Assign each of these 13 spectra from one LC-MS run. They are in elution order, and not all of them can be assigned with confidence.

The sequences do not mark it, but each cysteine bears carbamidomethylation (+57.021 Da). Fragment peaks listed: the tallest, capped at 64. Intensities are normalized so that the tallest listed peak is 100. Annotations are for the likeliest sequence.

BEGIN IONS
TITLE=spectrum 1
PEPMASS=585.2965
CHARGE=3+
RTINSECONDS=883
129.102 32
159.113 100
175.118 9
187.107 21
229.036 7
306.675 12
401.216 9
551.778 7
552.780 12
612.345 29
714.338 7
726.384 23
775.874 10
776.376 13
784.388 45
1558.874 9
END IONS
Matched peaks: 129.102 (y1-H2O), 159.113 (a2), 187.107 (b2), 306.675 (y5++), 612.345 (y5), 726.384 (y6), 775.874 (y13-NH3++), 776.376 (y13-NH3++ iso1), 784.388 (y13++)
First choice: SVADRWNAQNPDRPK [low]

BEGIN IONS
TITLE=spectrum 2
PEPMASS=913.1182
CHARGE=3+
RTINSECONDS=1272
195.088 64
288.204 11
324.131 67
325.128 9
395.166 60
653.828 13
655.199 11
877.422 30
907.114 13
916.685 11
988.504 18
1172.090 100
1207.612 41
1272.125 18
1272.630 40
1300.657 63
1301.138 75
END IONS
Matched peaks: 195.088 (b2), 288.204 (y2), 324.131 (b3), 395.166 (b4), 653.828 (b13++), 877.422 (y19++), 907.114 (p-H2O+++), 988.504 (y9), 1172.090 (y25++), 1207.612 (y26++), 1272.125 (y27++), 1272.630 (y27++ iso1), 1300.657 (y28++)
First choice: HGEAPAPRPAPPQGGGGGSAGGLSQEELR [fairly high]
Chemical formula: C114H181N39O40

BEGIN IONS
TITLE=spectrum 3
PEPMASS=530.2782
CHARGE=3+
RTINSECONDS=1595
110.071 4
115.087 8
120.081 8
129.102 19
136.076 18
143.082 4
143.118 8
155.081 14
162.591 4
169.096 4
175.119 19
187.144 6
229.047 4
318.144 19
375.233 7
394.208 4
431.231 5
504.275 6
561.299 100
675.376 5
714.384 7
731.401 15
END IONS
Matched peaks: 175.119 (y1), 375.233 (y3), 504.275 (y4), 561.299 (y5), 731.401 (y7)
First choice: EEGKTLAEGIGETVR [fairly high]
Chemical formula: C66H113N19O26

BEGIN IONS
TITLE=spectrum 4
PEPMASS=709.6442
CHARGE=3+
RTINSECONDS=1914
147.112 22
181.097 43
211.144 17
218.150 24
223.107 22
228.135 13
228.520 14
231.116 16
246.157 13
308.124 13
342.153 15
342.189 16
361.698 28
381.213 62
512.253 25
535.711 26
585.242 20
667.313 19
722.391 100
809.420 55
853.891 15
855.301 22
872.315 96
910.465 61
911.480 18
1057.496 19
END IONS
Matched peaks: 147.112 (y1), 211.144 (int. PL), 218.150 (y2), 342.153 (b3), 361.698 (y6++), 381.213 (y3), 512.253 (y4), 535.711 (b10++), 585.242 (b5), 722.391 (y6), 809.420 (y7), 872.315 (b8), 910.465 (y8), 1057.496 (y9)
First choice: FGHNEGDDPTM(ox)TSPLMYAK [high]
Chemical formula: C91H135N23O32S2

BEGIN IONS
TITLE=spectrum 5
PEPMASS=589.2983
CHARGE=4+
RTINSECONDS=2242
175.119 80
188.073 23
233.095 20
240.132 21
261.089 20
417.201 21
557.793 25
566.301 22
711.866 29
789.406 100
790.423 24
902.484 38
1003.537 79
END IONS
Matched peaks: 175.119 (y1), 233.095 (a2), 261.089 (b2), 417.201 (b7++), 557.793 (y9-NH3++), 566.301 (y9++), 711.866 (y12++), 789.406 (y6), 902.484 (y7), 1003.537 (y8)
First choice: MEKVPM(ox)TVAGYQTLDEELKR [fairly high]
Chemical formula: C101H168N26O34S2

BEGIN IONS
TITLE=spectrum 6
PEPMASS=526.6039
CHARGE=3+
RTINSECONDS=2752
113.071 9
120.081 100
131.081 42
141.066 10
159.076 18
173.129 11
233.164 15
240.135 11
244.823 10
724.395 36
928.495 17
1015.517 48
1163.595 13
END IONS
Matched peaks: 120.081 (imm. F), 131.081 (a2), 141.066 (b2-H2O), 159.076 (b2), 724.395 (y7), 928.495 (y9), 1015.517 (y10)
First choice: ASGSLFSGFGGFSTKK [fairly high]
Chemical formula: C72H108N18O22

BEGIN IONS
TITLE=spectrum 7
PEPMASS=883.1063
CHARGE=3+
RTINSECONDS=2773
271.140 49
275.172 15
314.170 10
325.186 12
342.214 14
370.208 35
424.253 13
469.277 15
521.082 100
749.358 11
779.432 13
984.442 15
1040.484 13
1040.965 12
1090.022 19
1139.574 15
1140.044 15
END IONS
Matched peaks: 271.140 (b3), 275.172 (y3), 342.214 (a4), 370.208 (b4), 469.277 (b5), 779.432 (y7), 1040.484 (y19++), 1090.022 (y20++)
First choice: VGNVVVLTGDEHQNYAGDLYLDGAK [fairly high]
Chemical formula: C116H179N31O40

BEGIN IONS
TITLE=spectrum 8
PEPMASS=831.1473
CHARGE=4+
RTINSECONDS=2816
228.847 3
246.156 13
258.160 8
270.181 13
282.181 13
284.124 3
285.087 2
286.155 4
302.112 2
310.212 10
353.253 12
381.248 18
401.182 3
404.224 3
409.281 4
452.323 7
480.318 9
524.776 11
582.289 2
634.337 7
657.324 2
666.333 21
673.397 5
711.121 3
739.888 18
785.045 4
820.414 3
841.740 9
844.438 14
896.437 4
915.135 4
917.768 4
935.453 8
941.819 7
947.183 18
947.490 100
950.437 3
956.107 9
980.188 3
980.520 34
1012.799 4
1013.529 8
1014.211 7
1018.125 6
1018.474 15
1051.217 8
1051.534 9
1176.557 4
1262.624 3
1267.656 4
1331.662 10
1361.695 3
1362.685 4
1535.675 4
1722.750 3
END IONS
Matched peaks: 246.156 (y2), 270.181 (b3), 284.124 (int. PAD), 401.182 (int. VWD), 524.776 (y9++), 582.289 (y10++), 634.337 (y12-CH4SO++), 657.324 (y12-H2O++), 666.333 (y12++), 673.397 (y6), 917.768 (y25+++), 935.453 (y8), 956.107 (y26+++), 1018.125 (y27+++), 1176.557 (y21++), 1267.656 (y12-CH4SO), 1331.662 (y12)
First choice: AVVWDNDGLGASYRDEEIPADLM(ox)DKAVEAR [fairly high]
Chemical formula: C142H221N39O51S
Probably mixed in: APLVVPPDYALRPPAPGEPRPQELQPESAAR (4+), giving 282.181 (b3), 381.248 (b4), 404.224 (y4), 480.318 (b5)

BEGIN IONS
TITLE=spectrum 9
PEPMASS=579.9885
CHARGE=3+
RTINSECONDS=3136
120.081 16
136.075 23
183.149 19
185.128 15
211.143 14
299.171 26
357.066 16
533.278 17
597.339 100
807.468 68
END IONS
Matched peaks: 136.075 (imm. Y), 183.149 (int. LP-CO), 185.128 (b2), 211.143 (int. LP), 299.171 (y5++), 533.278 (b6), 597.339 (y5), 807.468 (y7)
First choice: IAGYGALPSTPLPEVPR [fairly high]
Chemical formula: C80H128N20O23

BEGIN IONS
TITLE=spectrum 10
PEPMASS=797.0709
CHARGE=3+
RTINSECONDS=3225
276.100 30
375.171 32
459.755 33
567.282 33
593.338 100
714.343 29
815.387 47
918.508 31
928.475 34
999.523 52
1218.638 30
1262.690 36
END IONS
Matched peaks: 459.755 (b9++), 567.282 (y5), 593.338 (b6), 714.343 (y6), 815.387 (y7), 918.508 (b9), 928.475 (y8), 999.523 (y9)
First choice: VITHAAPLDASDAQAITFFSDAK [fairly high]
Chemical formula: C107H165N27O35

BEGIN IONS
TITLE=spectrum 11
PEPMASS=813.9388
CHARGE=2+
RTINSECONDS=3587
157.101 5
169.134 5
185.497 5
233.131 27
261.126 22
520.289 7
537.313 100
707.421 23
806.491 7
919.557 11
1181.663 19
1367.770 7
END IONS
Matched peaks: 233.131 (a2), 261.126 (b2), 520.289 (y5-NH3), 537.313 (y5), 707.421 (y7), 806.491 (y8), 919.557 (y9), 1181.663 (y11)
First choice: M(ox)LGQFDLVGIPPAPR [fairly high]
Chemical formula: C74H119N19O20S

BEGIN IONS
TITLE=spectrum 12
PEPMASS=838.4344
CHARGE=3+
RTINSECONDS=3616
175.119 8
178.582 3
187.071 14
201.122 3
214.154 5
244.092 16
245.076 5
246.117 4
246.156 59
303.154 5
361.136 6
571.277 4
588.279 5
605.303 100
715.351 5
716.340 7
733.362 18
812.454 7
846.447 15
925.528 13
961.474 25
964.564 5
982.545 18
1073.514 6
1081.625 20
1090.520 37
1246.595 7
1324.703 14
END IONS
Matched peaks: 175.119 (y1), 187.071 (int. GE), 244.092 (int. GEG), 245.076 (int. ED), 246.117 (y4-NH3++), 246.156 (y2), 303.154 (y5++), 361.136 (b4), 571.277 (b6), 588.279 (y5-NH3), 605.303 (y5), 715.351 (y6-H2O), 716.340 (y6-NH3), 733.362 (y6), 812.454 (b8), 846.447 (y7), 925.528 (b9), 961.474 (y8), 982.545 (b10), 1081.625 (b11), 1090.520 (y9), 1246.595 (y11), 1324.703 (b14)
First choice: ASDSPIKLIGVGEGVEDLQPFDAR [high]
Chemical formula: C110H177N29O38

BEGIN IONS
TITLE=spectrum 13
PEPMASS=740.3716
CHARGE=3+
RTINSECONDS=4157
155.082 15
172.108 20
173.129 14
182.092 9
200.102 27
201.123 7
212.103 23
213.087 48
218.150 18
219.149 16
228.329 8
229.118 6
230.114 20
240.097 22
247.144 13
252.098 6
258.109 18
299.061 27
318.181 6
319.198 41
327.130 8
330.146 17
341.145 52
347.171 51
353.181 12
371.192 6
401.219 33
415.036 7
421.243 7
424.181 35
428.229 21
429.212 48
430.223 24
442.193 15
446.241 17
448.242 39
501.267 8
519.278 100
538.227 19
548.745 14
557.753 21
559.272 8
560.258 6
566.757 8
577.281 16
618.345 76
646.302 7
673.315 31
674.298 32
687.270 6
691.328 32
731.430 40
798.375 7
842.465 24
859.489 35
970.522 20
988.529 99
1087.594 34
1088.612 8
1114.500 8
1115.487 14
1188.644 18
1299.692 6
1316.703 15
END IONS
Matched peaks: 172.108 (a2), 182.092 (b2-H2O), 200.102 (b2), 201.123 (y2-NH3), 212.103 (int. NP), 213.087 (int. PD), 218.150 (y2), 219.149 (int. FV-CO), 229.118 (int. VE), 230.114 (int. QT), 240.097 (int. EQ-H2O), 247.144 (int. FV), 258.109 (int. EQ), 318.181 (int. AFV), 319.198 (y3), 327.130 (int. NPD), 330.146 (b3-NH3), 341.145 (int. PDQ), 347.171 (b3), 353.181 (int. EQL-H2O), 371.192 (int. EQL), 421.243 (y8-H2O++), 428.229 (b4-H2O), 429.212 (b4-NH3), 442.193 (int. PDQT), 446.241 (b4), 448.242 (y4), 501.267 (y5-H2O), 519.278 (y5), 559.272 (b5-H2O), 560.258 (b5-NH3), 577.281 (b5), 618.345 (y6), 673.315 (b6-H2O), 674.298 (b6-NH3), 691.328 (b6), 731.430 (y7), 842.465 (y8-NH3), 859.489 (y8), 970.522 (y9-H2O), 988.529 (y9), 1087.594 (y10), 1114.500 (b10-H2O), 1115.487 (b10-NH3), 1188.644 (y11), 1316.703 (y12)
First choice: QAFVMNPDQTVEQLVAETAK [high]
Chemical formula: C96H155N25O33S

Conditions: Species sampled: Caulobacter vibrioides. The study maps protein interaction partners of the cell-division regulator DipM and its autolysin targets in Caulobacter crescentus by crosslinking co-immunoprecipitation and mass spectrometry. These runs belong to the SdpA-FLAG bait experiment, in which the FLAG-tagged lytic transglycosylase SdpA is compared with an untagged SdpA control strain. Formaldehyde-crosslinked cells grown in M2G with xylose were lysed (French press, Triton X-100), anti-FLAG magnetic bead pull-down, on-bead trypsin digestion, C18 cleanup, LC-MS/MS on Q Exactive Plus. Recorded for this sample: strain: NA1000 derivative; material: cells; extract: anti-FLAG co-immunoprecipitation after formaldehyde crosslinking. Digestion was done with trypsin. MS/MS on Q Exactive Plus, fragmentation by HCD.